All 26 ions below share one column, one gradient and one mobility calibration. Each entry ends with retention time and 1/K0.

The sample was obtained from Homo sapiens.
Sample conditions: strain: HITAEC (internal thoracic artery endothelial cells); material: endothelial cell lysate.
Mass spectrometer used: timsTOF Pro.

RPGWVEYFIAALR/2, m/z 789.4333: 41.8 min, 1/K0 1.061
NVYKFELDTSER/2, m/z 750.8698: 19.0 min, 1/K0 1.024
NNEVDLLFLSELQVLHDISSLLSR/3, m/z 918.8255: 47.5 min, 1/K0 1.053
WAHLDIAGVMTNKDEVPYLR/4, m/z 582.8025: 31.7 min, 1/K0 0.912
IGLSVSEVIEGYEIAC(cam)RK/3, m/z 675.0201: 35.4 min, 1/K0 0.920
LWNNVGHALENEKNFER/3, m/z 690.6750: 20.8 min, 1/K0 0.958
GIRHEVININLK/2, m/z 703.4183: 16.5 min, 1/K0 0.992
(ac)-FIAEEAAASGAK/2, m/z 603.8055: 15.3 min, 1/K0 0.920
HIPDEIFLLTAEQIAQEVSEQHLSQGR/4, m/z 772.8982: 46.5 min, 1/K0 0.998
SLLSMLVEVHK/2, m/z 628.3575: 33.2 min, 1/K0 0.986
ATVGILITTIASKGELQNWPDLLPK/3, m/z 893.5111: 45.0 min, 1/K0 1.107
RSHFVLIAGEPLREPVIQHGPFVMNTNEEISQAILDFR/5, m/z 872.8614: 38.0 min, 1/K0 1.090
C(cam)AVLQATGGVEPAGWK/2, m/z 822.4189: 22.7 min, 1/K0 1.057
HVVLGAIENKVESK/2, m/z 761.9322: 15.2 min, 1/K0 1.087
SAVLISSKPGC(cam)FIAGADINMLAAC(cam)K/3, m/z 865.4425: 33.3 min, 1/K0 1.126
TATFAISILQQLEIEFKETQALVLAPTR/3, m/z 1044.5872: 47.2 min, 1/K0 1.251
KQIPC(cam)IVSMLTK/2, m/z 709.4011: 27.0 min, 1/K0 1.010
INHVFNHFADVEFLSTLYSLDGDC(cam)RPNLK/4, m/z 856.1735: 37.8 min, 1/K0 1.071
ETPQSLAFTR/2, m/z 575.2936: 17.1 min, 1/K0 0.898
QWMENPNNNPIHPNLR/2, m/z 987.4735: 20.3 min, 1/K0 1.151
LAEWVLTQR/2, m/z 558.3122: 23.7 min, 1/K0 0.875
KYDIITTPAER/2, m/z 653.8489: 14.7 min, 1/K0 0.952
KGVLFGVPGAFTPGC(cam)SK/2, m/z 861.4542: 27.3 min, 1/K0 1.111
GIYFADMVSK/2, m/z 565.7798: 25.7 min, 1/K0 0.891
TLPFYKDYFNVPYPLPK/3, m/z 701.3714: 36.1 min, 1/K0 0.950
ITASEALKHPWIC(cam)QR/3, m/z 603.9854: 20.2 min, 1/K0 0.927